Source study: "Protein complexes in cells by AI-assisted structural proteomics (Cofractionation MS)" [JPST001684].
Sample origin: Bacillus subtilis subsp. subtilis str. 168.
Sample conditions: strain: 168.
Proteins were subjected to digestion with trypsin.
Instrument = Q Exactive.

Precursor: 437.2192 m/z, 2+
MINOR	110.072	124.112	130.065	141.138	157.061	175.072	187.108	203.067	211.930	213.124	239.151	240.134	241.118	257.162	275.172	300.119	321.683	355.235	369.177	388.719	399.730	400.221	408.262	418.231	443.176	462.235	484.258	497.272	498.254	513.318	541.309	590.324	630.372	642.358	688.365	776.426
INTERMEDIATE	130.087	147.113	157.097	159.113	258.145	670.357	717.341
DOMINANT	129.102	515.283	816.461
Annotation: 147.113 is y1, 275.172 is y2, 418.231 is y3, 515.283 is y4, 258.145 is y4^2, 717.341 is y6, 157.097 is b2, 130.087 is y1-NH3, 257.162 is y2-H2O, 400.221 is y3-H2O, 497.272 is y4-H2O, 498.254 is y4-NH3, 129.102 is a2, 159.113 is internal VS-CO, 175.072 is internal SD-CO, 187.108 is internal VS, 203.067 is internal SD, 213.124 is internal PE(me)-CO, 241.118 is internal PE(me), 300.119 is internal SDP, 369.177 is internal PE(me)Q, 443.176 is internal SDPE(me)
Top candidate: GVSDPE(me)QK
Estimated probability: 0.90
PTMs: methylation on E6
Theoretical neutral mass: 872.4240 Da
Error: -0.1 ppm
Matched intensity: 64%
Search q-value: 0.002
Source protein: GMP synthase [glutamine-hydrolyzing] (guaA, P29727)
Residues: 291-298
Precursor neutral mass: 872.424 Da
Order not fixed by the main ion series: G1-V2, S3-D4